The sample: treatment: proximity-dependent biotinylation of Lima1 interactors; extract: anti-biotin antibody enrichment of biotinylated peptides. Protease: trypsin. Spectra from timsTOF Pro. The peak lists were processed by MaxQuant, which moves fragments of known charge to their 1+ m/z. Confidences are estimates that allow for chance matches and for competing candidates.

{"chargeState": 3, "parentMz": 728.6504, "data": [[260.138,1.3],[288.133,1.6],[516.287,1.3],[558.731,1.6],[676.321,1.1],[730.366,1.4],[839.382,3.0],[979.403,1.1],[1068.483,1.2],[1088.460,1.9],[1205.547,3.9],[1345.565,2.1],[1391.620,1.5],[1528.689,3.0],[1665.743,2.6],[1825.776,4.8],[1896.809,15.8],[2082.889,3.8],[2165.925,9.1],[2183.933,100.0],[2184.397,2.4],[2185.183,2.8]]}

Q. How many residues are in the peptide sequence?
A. Peptide length = 16 residues.

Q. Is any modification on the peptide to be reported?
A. Yes: carbamidomethylation on C4 and carbamidomethylation on C12.

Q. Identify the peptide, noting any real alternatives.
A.
* TWAC(cam)HHWHTQYC(cam)NNIR, 99%

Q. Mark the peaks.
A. 2183.933 precursor; 1896.809 y14; 1825.776 y13; 1205.547 y9; 2082.889 y15; 839.382 y6; 1528.689 y11; 1665.743 y12; 1345.565 b10; 288.133 b2; 558.731 b8²⁺; 1391.620 y10; 260.138 a2; 516.287 y4; 1068.483 y8; 979.403 b7; 676.321 y5

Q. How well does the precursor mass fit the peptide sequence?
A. Calc. m/z 728.6515, error -1.5 ppm.

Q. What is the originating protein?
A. Ubiquitin-like modifier-activating enzyme 1 (Uba1, Q02053), residues 708 to 723.